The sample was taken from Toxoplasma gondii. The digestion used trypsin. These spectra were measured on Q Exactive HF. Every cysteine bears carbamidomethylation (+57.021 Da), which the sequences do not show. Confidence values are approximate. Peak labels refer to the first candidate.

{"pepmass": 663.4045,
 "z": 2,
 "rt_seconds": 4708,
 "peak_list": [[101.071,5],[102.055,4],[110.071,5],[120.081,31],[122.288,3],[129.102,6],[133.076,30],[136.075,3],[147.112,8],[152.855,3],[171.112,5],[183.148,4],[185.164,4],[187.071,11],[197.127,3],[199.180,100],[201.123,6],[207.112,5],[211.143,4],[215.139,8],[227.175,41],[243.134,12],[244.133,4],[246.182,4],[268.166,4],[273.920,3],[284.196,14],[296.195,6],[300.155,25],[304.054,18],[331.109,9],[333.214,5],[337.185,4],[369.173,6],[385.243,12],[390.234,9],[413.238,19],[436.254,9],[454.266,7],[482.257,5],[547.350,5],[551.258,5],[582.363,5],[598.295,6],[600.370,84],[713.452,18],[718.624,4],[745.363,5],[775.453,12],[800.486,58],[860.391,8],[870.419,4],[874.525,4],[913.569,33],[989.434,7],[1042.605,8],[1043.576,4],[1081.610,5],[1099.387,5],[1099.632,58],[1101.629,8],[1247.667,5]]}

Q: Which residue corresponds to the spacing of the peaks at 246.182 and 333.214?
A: For a gap of 87.032, the match is serine (S), with residue mass 87.032.

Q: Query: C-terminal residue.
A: Lysine, K.

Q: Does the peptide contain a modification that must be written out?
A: No, there is none to report.

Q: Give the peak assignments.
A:
y1+: 147.112
y2+: 246.182
y3+: 333.214
y4+: 390.234
y6+: 600.370
y7+: 713.452
y8+: 800.486
y9+: 913.569
y10+: 1042.605
y11+: 1099.632
b2+: 227.175
b3+: 284.196
b4+: 413.238
y1-H2O+: 129.102
y6-H2O+: 582.363
a2+: 199.180
a4+: 385.243
int LG: 171.112
int LP-CO: 183.148
int GE: 187.071
int IS: 201.123
int LP: 211.143
int EI-CO: 215.139
int EI: 243.134
int PLG: 268.166
int LGE: 300.155
int PLGSV: 454.266
imm(E): 102.055

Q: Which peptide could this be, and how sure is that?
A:
1. LLGEISLPLGSVK | 99%
Another precursor seems to contribute: FVDHVFDEQVIDSLTVK [z=3] - b5+ 598.295, b6+ 745.363, y7+ 775.453, b7+ 860.391, y8+ 874.525, b8+ 989.434